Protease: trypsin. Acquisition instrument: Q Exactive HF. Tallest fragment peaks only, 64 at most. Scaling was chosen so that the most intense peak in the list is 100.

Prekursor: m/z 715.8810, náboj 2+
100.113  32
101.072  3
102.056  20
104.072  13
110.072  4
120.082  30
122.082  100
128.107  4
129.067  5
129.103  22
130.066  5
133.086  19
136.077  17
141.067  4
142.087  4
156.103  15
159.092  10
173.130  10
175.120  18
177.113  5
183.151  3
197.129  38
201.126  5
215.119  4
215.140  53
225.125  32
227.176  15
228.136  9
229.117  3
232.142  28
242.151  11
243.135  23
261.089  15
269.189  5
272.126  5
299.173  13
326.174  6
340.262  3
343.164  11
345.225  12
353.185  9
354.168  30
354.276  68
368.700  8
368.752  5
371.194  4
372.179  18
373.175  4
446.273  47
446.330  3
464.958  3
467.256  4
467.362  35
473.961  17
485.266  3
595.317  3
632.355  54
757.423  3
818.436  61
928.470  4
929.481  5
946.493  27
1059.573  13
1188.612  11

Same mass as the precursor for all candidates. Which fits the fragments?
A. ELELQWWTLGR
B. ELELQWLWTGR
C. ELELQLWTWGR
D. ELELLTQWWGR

Option A, ELELQWWTLGR. Ion types: b and y; matched: 12 for A, 10 for B, 9 for C and 8 for D.

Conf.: secure, 99%
Peaks accounted for: 101.07 is Imm-Q, 102.06 is a1, 159.09 is Imm-W, 175.12 is y1, 215.14 is a2, 225.13 is b2-H2O, 232.14 is y2, 242.15 is LQ internal, 243.14 is b2, 345.23 is y3, 353.19 is ELQ-H2O internal, 354.17 is b3-H2O, 371.19 is ELQ internal, 372.18 is b3, 446.27 is y4, 467.26 is b4-H2O, 485.27 is b4, 595.32 is b5-H2O, 632.36 is y5, 818.44 is y6, 946.49 is y7, 1059.57 is y8, 1188.61 is y9